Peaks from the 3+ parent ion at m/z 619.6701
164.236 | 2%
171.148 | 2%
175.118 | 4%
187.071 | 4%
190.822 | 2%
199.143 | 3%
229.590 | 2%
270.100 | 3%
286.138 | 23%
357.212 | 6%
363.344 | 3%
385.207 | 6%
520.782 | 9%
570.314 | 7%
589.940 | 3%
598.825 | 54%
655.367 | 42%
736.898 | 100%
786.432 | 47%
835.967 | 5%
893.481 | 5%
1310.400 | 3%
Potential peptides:
* ADVVYLGVGQLGRQPER - 99%
PTMs: none
Formula: C81H133N25O25
Calculated monoisotopic mass: 1855.9904 Da
Explained intensity: 95%
Measured neutral mass: 1855.988 Da
Order not shown by the fragments: G9-E16
Fragment matches: 175.118 (y1); 520.782 (y9++); 570.314 (y10++); 598.825 (y11++); 655.367 (y12++); 736.898 (y13++); 786.432 (y14++); 835.967 (y15++); 893.481 (y16++); 187.071 (b2); 286.138 (b3); 385.207 (b4); 357.212 (a4); 171.148 (internal VV-CO); 199.143 (internal VV)

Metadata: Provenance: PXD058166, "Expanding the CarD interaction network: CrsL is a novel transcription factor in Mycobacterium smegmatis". The sample analysed here came from Mycolicibacterium smegmatis. Conditions of this sample: material: cells; genotype: CarD-FLAG; treatment: anhydrotetracycline induction; dose: 1 ng/mL anhydrotetracycline; time: stationary phase (24 h); medium: Middlebrook 7H9 with 0.2% glycerol and 0.05% Tween 80; extract: anti-FLAG immunoprecipitation eluate. Proteins were cut into peptides with trypsin. Spectra were acquired by HCD fragmentation; the instrument was Orbitrap Fusion Lumos.